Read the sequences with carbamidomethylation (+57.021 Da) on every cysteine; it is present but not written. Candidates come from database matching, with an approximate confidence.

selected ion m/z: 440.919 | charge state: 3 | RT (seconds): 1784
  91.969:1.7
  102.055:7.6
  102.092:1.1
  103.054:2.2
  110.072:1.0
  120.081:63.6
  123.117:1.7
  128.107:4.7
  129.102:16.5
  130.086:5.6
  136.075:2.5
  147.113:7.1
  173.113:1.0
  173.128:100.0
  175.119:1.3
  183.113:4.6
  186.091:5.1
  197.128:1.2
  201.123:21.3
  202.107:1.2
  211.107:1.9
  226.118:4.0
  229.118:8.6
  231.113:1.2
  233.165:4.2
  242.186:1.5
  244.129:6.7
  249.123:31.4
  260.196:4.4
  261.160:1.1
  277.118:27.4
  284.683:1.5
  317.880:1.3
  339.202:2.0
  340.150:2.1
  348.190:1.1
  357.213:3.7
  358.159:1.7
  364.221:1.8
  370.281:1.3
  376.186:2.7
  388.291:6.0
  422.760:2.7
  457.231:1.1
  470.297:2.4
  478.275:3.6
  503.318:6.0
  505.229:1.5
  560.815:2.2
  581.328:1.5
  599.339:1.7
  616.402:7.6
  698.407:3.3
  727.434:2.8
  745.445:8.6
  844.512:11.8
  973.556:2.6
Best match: SLFEVEIDKLK (near certain)
Elemental formula: C61H101N13O19; Calculated mass: 1319.7337 Da; Intensity explained: 90%; Observed mass: 1319.735 Da
Assigned peaks:
y1 +K: 147.11
y2 +L: 260.20
y3 +K: 388.29
y4 +D: 503.32
y5 +I: 616.40
y6 +E: 745.45
y7 +V: 844.51
y7^2: 422.76
y8 +E: 973.56
y9^2 +F: 560.82
b2 +SL: 201.12
b3 +F: 348.19
y1-18: 129.10
y1-17: 130.09
y2-18: 242.19
y3-18: 370.28
y6-18: 727.43
y6-18^2: 364.22
y8-18^2: 478.28
b2-18: 183.11
a2: 173.13
internal EV-18: 211.11
internal EV: 229.12
internal LF-28: 233.17
internal DK: 244.13
internal FE-28: 249.12
internal LF: 261.16
internal FE: 277.12
internal EVE-18: 340.15
internal IDK: 357.21
internal EVE: 358.16
internal FEV: 376.19
internal VEID: 457.23
internal IDKL: 470.30
internal FEVE: 505.23
imm(E): 102.06
imm(F): 120.08

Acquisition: Peptides were generated by digestion with trypsin. The spectra come from Q Exactive, and fragmentation was by HCD.